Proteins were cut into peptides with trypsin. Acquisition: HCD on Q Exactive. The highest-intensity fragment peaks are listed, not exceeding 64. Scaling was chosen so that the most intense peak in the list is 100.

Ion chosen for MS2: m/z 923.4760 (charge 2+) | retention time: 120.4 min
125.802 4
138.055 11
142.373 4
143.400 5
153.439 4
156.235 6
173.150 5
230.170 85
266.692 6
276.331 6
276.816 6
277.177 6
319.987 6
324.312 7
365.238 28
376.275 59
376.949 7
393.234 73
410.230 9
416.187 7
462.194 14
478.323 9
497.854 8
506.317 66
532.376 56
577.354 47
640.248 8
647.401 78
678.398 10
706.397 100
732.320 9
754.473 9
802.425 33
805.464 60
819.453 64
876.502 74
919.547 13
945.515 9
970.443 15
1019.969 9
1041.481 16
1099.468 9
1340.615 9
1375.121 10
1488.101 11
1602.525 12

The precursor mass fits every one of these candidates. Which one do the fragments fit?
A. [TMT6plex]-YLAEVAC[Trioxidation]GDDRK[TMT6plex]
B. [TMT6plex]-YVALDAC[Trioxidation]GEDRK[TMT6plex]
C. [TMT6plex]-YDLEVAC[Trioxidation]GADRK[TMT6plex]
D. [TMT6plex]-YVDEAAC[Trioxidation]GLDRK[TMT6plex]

[TMT6plex]-YLAEVAC[Trioxidation]GDDRK[TMT6plex], choice A. Ion matches (b and y): 12 for A, 4 for B, 4 for C and 4 for D.

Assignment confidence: probable, 90%
Fragment annotation:
y1: 376.275
y2: 532.376
y3: 647.401
y5: 819.453
y6: 970.443
y7: 1041.481
b1: 393.234
b2: 506.317
b3: 577.354
b4: 706.397
b5: 805.464
b6: 876.502
y5-NH3: 802.425
a1: 365.238
a2: 478.323
a4: 678.398
tag ion: 230.170